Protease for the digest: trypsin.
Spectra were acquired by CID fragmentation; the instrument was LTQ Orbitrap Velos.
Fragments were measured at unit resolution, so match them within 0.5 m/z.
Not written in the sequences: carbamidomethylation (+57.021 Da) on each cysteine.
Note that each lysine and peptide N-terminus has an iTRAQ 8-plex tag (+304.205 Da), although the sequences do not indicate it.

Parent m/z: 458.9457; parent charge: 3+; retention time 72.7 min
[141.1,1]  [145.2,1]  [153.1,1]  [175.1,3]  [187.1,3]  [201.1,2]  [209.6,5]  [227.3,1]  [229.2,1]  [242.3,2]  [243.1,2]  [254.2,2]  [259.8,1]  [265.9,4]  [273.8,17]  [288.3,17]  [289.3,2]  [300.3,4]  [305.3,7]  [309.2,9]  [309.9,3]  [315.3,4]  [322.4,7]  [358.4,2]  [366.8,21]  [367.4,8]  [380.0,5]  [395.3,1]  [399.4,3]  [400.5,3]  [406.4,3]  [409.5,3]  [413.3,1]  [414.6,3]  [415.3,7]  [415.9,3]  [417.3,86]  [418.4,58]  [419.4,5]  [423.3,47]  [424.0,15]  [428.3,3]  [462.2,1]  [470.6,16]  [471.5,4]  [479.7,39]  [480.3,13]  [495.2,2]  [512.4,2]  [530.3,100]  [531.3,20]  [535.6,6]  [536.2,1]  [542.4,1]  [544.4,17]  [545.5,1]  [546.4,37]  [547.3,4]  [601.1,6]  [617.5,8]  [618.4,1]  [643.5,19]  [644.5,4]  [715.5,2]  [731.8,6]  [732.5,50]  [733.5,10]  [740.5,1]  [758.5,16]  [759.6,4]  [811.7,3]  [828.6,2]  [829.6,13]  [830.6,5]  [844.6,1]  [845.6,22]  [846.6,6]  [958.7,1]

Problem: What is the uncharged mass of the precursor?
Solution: From (m/z − 1.00728) × 3 we get 1373.815 Da.

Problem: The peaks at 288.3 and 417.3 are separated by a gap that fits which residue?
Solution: That is a gap of 129.0, so it matches glutamate (E) (residue mass 129.0).

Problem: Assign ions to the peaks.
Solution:
  175.1 y1
  288.3 y2
  417.3 y3
  530.3 y4
  265.9 y4²⁺
  643.5 y5
  322.4 y5²⁺
  758.5 y6
  380.0 y6²⁺
  829.6 y7
  415.3 y7²⁺
  546.4 b2
  273.8 b2²⁺
  617.5 b3
  309.2 b3²⁺
  732.5 b4
  366.8 b4²⁺
  845.6 b5
  423.3 b5²⁺
  958.7 b6
  544.4 b7²⁺
  601.1 b8²⁺
  399.4 y3-H2O
  479.7 y8²⁺ or b6²⁺
  531.3 y4 isotope
  547.3 b2 isotope
  618.4 b3 isotope
  644.5 y5 isotope
  733.5 b4 isotope
  759.6 y6 isotope
  830.6 y7 isotope
  846.6 b5 isotope

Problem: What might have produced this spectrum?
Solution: LQADLLELR
Match confidence: secure